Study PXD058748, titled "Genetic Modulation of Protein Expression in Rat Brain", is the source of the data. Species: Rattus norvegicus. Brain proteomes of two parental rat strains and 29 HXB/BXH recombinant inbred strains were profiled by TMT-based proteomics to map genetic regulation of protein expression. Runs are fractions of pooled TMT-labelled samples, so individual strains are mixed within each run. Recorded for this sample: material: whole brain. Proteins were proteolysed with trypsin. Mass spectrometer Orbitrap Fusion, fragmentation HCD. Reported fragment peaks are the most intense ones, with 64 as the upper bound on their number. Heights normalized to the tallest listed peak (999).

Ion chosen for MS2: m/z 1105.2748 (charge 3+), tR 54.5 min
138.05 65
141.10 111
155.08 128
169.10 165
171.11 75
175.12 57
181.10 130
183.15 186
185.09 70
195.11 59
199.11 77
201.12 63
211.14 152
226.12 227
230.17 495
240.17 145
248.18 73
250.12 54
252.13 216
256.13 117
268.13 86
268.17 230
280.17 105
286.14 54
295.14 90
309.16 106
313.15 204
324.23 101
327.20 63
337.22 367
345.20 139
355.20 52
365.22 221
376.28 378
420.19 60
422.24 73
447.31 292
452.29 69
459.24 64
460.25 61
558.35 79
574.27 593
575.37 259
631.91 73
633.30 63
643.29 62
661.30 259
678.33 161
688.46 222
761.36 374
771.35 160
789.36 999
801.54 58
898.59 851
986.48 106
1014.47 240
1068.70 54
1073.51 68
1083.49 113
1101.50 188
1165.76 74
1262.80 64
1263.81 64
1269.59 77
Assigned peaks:
PA-CO internal: 141.10
GP internal: 155.08
PA internal: 169.10
AV internal: 171.11
PT-H2O internal: 181.10
IP-CO internal: 183.15
SP internal: 185.09
PP internal: 195.11
PT internal: 199.11
LS internal: 201.12
IP internal: 211.14
QP internal: 226.12
intact tag: 230.17
GPP internal: 252.13
SPA internal: 256.13
SPT-H2O internal: 268.13
PAV internal: 268.17
SPT internal: 286.14
SQP-H2O internal: 295.14
GPPG internal: 309.16
SQP internal: 313.15
IPL internal: 324.23
b1: 345.20
SPAV internal: 355.20
PPGI internal: 365.22
y1: 376.28
y2: 447.31
PLLQ internal: 452.29
b3: 459.24
y3-NH3: 558.35
b4: 574.27
y3: 575.37
y10++: 631.91
a5: 633.30
b5-H2O: 643.29
b5: 661.30
y4: 688.46
a6: 761.36
b6-H2O: 771.35
b6: 789.36
y5: 801.54
y6: 898.59
a8: 986.48
b8: 1014.47
y8: 1068.70
a9: 1073.51
b9-H2O: 1083.49
b9: 1101.50
y9: 1165.76
y10: 1262.80
y10 isotope: 1263.81
b11: 1269.59
Potential peptides:
- [TMT6plex]-DGGDSQPQSPAVLSPTVEGPPGIPLLQAK[TMT6plex] (99%)
Molecular formula: C141[13C]8H243N35[15N]2O47
Theoretical neutral mass: 3312.7971 Da
Mass error: +1.6 ppm
Intensity explained: 88%
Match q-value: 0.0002
Protein: Tankyrase 1 binding protein 1 (Tnks1bp1, D3ZF26)
Protein's organism: Rattus norvegicus
Measured neutral mass: 3312.803 Da